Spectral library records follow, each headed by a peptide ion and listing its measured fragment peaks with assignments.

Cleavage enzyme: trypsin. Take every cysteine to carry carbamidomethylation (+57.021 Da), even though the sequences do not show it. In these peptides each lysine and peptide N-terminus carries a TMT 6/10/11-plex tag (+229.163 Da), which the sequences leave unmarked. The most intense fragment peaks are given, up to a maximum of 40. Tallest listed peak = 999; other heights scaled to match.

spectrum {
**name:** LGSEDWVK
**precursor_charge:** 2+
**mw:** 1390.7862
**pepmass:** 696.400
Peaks
125.071 : 33; 132.142 : 59
142.063 : 30; 157.132 : 57
159.133 : 63; 175.115 : 40
175.154 : 248; 188.158 : 219
199.065 : 37; 212.138 : 37
213.095 : 30; 219.143 : 40
229.165 : 86; 229.187 : 70
230.170 : 999 tag ion; 315.257 : 85 a1
376.272 : 77 y1; 400.271 : 68 b2
475.343 : 100 y2; 573.306 : 36
661.423 : 268 y3; 672.880 : 41
687.896 : 67 precursor-NH3++; 688.408 : 31
698.188 : 35; 731.377 : 249 b5
889.464 : 29 a6; 905.491 : 38 y5
917.447 : 52 b6; 974.535 : 44
992.529 : 37 y6; 1016.520 : 47 b7
1016.538 : 34; 1049.548 : 132 y7
1052.188 : 33; 1188.905 : 37
1218.655 : 53; 1233.678 : 102
1234.662 : 115; 1235.672 : 253
}
Certainty: 98%

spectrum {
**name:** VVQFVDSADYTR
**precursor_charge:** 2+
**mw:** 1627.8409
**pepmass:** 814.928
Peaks
113.068 : 86; 115.086 : 151
120.079 : 266 immonium F; 136.074 : 951 immonium Y
158.092 : 556 y1-NH3; 159.074 : 78 int(SA)
173.147 : 125; 175.118 : 960 y1
175.156 : 166; 176.119 : 197
176.157 : 236; 185.054 : 97
186.151 : 83; 188.159 : 77
230.171 : 999 tag ion; 301.243 : 263 a1
329.237 : 409 b1; 428.304 : 344 b2
439.228 : 762 y3; 556.367 : 489 b3
625.294 : 83 y5; 675.438 : 105 a4
703.432 : 232 b4; 712.325 : 863 y6
792.918 : 77; 793.413 : 181
802.498 : 202 b5; 806.420 : 257 precursor-NH3++
827.349 : 214 y7; 917.529 : 668 b6
926.426 : 101 y8; 1004.557 : 102 b7
1073.487 : 197 y9; 1074.495 : 197 y9 13C
1190.622 : 304 b9; 1201.548 : 166 y10
1203.552 : 127; 1300.625 : 294 y11
1471.728 : 85; 1472.726 : 160
}
Certainty: 99%

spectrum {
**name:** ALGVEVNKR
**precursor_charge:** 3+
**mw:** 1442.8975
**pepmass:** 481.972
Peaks
115.084 : 167; 136.073 : 110
143.080 : 133; 144.081 : 151
156.117 : 125; 157.096 : 130
157.128 : 212; 158.090 : 230 y1-NH3
159.132 : 105; 175.118 : 826 y1
176.159 : 158; 183.113 : 141
185.126 : 159; 186.153 : 113
188.159 : 242; 212.148 : 187
230.170 : 999 tag ion; 301.203 : 112 b1
373.246 : 108 y4++; 471.312 : 641 b3
515.345 : 122 y2-NH3; 542.384 : 252 a4
570.379 : 361 b4; 572.854 : 118
607.872 : 104; 629.392 : 323 y3-NH3
635.888 : 118; 643.393 : 428
643.891 : 787; 699.424 : 447 b5
728.457 : 161 y4-NH3; 798.492 : 110 b6
804.451 : 144; 857.506 : 109 y5-NH3
873.498 : 101; 874.534 : 110 y5
1057.611 : 107; 1127.650 : 161
1128.652 : 195; 1129.645 : 261
}
Certainty: 99%